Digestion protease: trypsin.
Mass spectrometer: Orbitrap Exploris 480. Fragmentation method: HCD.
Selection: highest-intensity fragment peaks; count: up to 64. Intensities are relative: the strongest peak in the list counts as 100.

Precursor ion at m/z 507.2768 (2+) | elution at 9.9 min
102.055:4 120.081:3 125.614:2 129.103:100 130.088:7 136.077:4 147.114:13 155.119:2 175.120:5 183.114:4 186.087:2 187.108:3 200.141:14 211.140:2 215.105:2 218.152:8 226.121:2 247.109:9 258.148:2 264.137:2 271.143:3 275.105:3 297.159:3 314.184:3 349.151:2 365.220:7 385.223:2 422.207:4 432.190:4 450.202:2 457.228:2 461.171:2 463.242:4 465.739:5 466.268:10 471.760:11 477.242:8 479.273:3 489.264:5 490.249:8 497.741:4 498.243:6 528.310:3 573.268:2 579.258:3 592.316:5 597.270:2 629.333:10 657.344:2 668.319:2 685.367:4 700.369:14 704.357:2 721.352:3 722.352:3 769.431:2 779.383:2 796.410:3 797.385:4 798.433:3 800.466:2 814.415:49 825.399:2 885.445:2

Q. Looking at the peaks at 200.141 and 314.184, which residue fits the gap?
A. The gap equals 114.043 and corresponds to asparagine (N), which has a residue mass of 114.043.

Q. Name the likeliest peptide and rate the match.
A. AKNAYTFAK
Est. probability: 0.99
Other candidates: none in contention

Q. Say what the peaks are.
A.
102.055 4 ?
120.081 3 imm F
125.614 2 ?
129.103 100 y1-H2O
130.088 7 y1-NH3
136.077 4 imm Y
147.114 13 y1
155.119 2 ?
175.120 5 ?
183.114 4 b2-NH3
186.087 2 internal-NA
187.108 3 ?
200.141 14 b2
211.140 2 ?
215.105 2 ?
218.152 8 y2
226.121 2 ?
247.109 9 ?
258.148 2 ?
264.137 2 ?
271.143 3 ?
275.105 3 ?
297.159 3 b3-NH3
314.184 3 b3
349.151 2 internal-NAY
365.220 7 y3
385.223 2 b4
422.207 4 ?
432.190 4 ?
450.202 2 internal-NAYT
457.228 2 ?
461.171 2 ?
463.242 4 y8-NH3++
465.739 5 ?
466.268 10 y4
471.760 11 y8++
477.242 8 ?
479.273 3 ?
489.264 5 ?
490.249 8 ?
497.741 4 ?
498.243 6 ?
528.310 3 ?
573.268 2 ?
579.258 3 ?
592.316 5 ?
597.270 2 ?
629.333 10 y5
657.344 2 ?
668.319 2 ?
685.367 4 ?
700.369 14 y6
704.357 2 ?
721.352 3 ?
722.352 3 ?
769.431 2 ?
779.383 2 b7-NH3
796.410 3 b7
797.385 4 y7-NH3
798.433 3 ?
800.466 2 ?
814.415 49 y7
825.399 2 ?
885.445 2 ?